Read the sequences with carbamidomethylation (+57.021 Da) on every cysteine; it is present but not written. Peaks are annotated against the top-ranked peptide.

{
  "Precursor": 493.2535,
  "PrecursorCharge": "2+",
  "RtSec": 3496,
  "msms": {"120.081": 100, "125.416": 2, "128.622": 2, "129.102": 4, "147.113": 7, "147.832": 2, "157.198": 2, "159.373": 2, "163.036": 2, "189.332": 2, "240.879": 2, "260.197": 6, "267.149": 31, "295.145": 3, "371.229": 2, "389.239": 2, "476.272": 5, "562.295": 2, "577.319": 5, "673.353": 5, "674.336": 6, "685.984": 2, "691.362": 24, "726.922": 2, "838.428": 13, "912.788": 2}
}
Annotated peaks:
ion	m/z
F immonium	120.081
y1-18	129.102
y1	147.113
y2	260.197
a2	267.149
b2	295.145
y3-18	371.229
y3	389.239
y4	476.272
y5	577.319
y6-18	673.353
y6-17	674.336
y6	691.362
y7	838.428
Potential peptides:
  FFNTSELK	99%
Modifications: none
Precursor error: +0.8 ppm
Matched intensity: 90%
Backbone bonds with an ion: 7 of 7
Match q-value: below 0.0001
From protein: Zinc finger protein 354A-like isoform X5 (LOC113505463, A0A7E5WT49)
Location: 465-472
Species: Trichoplusia ni
Neutral mass: 984.492 Da
Order taken from the database: none

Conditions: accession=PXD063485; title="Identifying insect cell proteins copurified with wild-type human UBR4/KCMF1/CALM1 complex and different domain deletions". The specimen is from Trichoplusia ni. The sample: strain: High Five cells; material: purified recombinant human UBR4/KCMF1/CALM1 complex with copurified insect proteins; extract: HisTrap affinity and size-exclusion purification. enzyme=trypsin. Acquisition details: instrument Orbitrap Exploris 480, fragmentation HCD.